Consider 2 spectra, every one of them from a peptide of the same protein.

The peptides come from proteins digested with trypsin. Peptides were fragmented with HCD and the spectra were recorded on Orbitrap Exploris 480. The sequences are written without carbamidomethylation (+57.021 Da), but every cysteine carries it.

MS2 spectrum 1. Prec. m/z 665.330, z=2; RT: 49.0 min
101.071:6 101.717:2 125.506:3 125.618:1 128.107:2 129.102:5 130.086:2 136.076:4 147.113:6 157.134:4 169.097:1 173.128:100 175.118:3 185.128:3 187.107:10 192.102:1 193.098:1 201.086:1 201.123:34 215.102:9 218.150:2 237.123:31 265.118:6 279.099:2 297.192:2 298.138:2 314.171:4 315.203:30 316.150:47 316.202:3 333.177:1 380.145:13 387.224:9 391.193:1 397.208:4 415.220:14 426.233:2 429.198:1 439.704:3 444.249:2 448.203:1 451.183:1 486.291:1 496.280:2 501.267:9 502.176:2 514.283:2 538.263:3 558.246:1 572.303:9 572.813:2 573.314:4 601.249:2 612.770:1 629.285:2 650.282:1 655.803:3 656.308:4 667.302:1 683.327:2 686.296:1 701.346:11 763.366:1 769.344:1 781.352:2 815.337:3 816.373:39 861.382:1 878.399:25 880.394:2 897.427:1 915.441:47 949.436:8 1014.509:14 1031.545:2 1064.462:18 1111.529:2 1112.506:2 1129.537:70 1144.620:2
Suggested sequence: TVDVVDEAGEPAK [almost certain, 99%]
Peaks accounted for: y1+ (147.113); y2+ (218.150); y3+ (315.203); y4+ (444.249); y5+ (501.267); y6+ (572.303); y7+ (701.346); y8+ (816.373); y9+ (915.441); y10+ (1014.509); y11+ (1129.537); b2+ (201.123); b3+ (316.150); b4+ (415.220); b5+ (514.283); b11+ (1112.506); y1-H2O+ (129.102); y1-NH3+ (130.086); y3-H2O+ (297.192); y4-H2O+ (426.233); y9-H2O+ (897.427); y11-H2O+ (1111.529); b3-H2O+ (298.138); b4-H2O+ (397.208); b5-H2O+ (496.280); a2+ (173.128); a4+ (387.224); a5+ (486.291); internal PA (169.097); internal VD-CO (187.107); internal EA (201.086); internal VD (215.102); internal VDV (314.171); internal DVVD (429.198)
Likely interfering peptide: TYDAPNEFSER [z=2] - y1+ (175.118); b2+ (265.118); b3+ (380.145); y3+ (391.193); b4+ (451.183); y4+ (538.263); y5+ (667.302); y6+ (781.352); y7+ (878.399); y8+ (949.436); y9+ (1064.462)

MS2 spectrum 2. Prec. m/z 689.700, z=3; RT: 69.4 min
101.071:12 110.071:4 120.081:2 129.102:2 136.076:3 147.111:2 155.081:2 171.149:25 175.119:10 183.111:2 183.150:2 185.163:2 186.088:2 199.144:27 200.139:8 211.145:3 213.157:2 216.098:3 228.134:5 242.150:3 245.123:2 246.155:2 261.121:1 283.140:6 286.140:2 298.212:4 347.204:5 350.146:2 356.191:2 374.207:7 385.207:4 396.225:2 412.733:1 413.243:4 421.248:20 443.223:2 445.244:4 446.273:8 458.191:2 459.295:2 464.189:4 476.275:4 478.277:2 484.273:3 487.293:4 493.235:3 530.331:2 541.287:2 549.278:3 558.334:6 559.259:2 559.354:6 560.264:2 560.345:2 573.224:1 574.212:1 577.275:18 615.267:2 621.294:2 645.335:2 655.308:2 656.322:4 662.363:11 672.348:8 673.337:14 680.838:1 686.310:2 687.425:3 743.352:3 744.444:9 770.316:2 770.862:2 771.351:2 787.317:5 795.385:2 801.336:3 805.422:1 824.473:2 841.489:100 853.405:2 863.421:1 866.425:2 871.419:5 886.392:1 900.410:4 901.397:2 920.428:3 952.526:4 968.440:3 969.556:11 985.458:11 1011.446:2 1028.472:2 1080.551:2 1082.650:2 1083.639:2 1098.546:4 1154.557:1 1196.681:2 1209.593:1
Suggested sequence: VVVDAGDSQNLQPGQIVTAR [almost certain, 99%]
Peaks accounted for: y1+ (175.119); y2+ (246.155); y3+ (347.204); y4+ (446.273); y5+ (559.354); y6+ (687.425); y7+ (744.444); y8+ (841.489); y8++ (421.248); y9+ (969.556); y10+ (1082.650); y11+ (1196.681); b2+ (199.144); b3+ (298.212); b4+ (413.243); b5+ (484.273); b6+ (541.287); b7+ (656.322); b8+ (743.352); b9+ (871.419); b10+ (985.458); b11+ (1098.546); y8-NH3+ (824.473); y8-NH3++ (412.733); y9-NH3+ (952.526); y9-H2O++ (476.275); b9-H2O+ (853.405); b10-NH3+ (968.440); b11-H2O+ (1080.551); b12-NH3+ (1209.593); a2+ (171.149); internal PG (155.081); internal GQ (186.088); internal NL-CO (200.139); internal SQ (216.098); internal NL (228.134); internal LQ (242.150); internal QPG (283.140); internal VDA (286.140); internal QNL (356.191); internal VVDA (385.207); internal LQPG (396.225); internal SQNL (443.223); imm Q (101.071)

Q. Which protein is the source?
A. DNA-directed RNA polymerase subunit beta' (rpoC, A0A139L2T7, Bacteroides intestinalis).

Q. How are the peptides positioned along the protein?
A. TVDVVDEAGEPAK (966-978), VVVDAGDSQNLQPGQIVTAR (1289-1308).

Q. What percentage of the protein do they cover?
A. 33 of 1430 amino acid residues (2%).